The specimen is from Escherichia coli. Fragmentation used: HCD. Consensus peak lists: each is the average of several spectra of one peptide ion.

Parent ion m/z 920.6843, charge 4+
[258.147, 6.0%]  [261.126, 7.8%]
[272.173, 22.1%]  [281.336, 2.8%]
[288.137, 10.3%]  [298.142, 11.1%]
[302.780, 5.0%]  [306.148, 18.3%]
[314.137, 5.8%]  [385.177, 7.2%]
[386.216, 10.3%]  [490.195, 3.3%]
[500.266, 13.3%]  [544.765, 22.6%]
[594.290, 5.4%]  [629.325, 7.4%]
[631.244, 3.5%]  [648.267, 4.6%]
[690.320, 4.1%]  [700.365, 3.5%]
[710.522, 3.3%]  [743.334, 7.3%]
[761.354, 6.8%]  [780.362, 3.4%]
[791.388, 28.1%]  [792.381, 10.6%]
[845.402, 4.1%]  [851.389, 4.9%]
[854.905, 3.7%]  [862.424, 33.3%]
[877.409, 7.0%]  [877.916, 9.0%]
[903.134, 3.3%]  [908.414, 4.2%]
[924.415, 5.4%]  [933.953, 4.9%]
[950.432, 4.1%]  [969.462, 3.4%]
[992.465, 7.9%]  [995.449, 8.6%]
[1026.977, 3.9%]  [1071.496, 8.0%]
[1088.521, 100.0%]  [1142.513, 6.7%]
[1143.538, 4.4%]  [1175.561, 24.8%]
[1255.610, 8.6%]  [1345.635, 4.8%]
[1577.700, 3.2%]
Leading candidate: RFMSDASIYAFLSM(+15.99)EQAIADAGLSPEAYQNNPR
Certainty: likely, 80%
Also possible: RFM(+15.99)SDASIYAFLSMEQAIADAGLSPEAYQNNPR [long shot, 5%]
Peak labels (first sequence): 1088.521 [y9]; 862.424 [y7]; 791.388 [y6]; 1175.561 [y10]; 544.765 [y9²⁺]; 272.173 [y2]; 306.148 [y5-NH3²⁺]; 500.266 [y4]; 298.142 [int(PEA)]; 792.381 [y6+i]; 386.216 [y3]; 1071.496 [b9]; 385.177 [int(SPEA)]; 1142.513 [b10]; 258.147 [int(GLS)]; 314.137 [int(SPE)]; 1345.635 [y12]; 908.414 [b8]; 845.402 [y7-NH3]; 690.320 [b6-H2O]